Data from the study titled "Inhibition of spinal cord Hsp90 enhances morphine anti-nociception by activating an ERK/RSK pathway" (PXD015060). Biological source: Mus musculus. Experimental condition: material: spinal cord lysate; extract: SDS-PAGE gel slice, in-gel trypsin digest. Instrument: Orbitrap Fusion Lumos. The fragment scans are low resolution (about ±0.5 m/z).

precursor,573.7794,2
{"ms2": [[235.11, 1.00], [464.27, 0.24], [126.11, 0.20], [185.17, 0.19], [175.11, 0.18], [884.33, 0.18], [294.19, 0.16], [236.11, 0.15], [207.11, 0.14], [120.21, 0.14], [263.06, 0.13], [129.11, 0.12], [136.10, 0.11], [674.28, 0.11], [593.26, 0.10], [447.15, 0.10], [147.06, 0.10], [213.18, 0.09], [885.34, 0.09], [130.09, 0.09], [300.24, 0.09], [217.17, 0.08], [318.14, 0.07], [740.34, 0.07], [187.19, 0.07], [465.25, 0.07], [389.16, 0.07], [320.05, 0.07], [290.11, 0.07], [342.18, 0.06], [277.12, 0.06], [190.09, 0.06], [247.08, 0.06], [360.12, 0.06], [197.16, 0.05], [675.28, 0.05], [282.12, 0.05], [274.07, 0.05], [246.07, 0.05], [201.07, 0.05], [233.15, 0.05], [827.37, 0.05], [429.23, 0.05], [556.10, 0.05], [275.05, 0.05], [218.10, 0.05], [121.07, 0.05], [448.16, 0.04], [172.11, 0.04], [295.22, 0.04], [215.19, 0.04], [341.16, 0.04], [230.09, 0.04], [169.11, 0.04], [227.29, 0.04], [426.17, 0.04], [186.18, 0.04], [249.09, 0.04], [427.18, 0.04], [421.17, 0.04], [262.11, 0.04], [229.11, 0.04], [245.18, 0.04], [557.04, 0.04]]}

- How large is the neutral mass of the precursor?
  Using (m/z − 1.00728) × 2, the mass is 1145.544 Da.

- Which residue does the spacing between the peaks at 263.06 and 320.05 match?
  Observed 56.99, residue mass 57.02, matched to glycine (G).

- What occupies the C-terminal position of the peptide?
  Lysine (K).

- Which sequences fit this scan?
  DFGSFEK(+42.01)FK [0.99]

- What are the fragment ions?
  imm. F 120.21 | y1-H2O 129.11 | y1 147.06 | a2 235.11 | b2-H2O 245.18 | b2 263.06 | y2-NH3 277.12 | y2 294.19 | b3 320.05 | b4-H2O 389.16 | y3-NH3 447.15 | y3 464.27 | y3 isotope 465.25 | y4 593.26 | y5 740.34 | y6 827.37 | y7 884.33 | y7 isotope 885.34

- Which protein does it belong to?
  Superoxide dismutase [Mn], mitochondrial (Sod2, P09671), residues 124 to 132.

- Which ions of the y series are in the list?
  y1, y2, y3, y4, y5, y6 and y7.

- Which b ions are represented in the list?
  b2 and b3.